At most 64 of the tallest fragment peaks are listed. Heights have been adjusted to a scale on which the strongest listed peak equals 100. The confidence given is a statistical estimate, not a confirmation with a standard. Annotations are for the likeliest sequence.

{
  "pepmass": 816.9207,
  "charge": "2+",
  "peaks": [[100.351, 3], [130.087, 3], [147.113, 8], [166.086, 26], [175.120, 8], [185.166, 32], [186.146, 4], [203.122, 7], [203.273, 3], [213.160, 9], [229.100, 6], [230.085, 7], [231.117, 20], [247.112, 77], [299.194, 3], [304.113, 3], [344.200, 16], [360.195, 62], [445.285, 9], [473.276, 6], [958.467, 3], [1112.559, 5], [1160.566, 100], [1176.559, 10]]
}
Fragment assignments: 175.120 (y1) | 203.122 (int. VM-CO) | 229.100 (b2-H2O) | 231.117 (int. VM) | 247.112 (b2) | 344.200 (int. VMI) | 360.195 (b3) | 445.285 (a4) | 473.276 (b4) | 1160.566 (y10)
Candidates, best first:
  VM[Oxidation]IIPTDEEVMIAR, probability 90%
Monoisotopic mass: 1631.8263 Da
Share of listed intensity explained: 72%
Cleavages seen: 4 of 13
From protein: Acetate kinase (ackA, P37877)
Observed mass: 1631.827 Da
Order not shown by the fragments: V1-M2, P5-A13

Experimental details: The origin of the sample is Bacillus subtilis subsp. subtilis str. 168. Recorded for this sample: strain: 168. The protease here was trypsin. Measured on Q Exactive.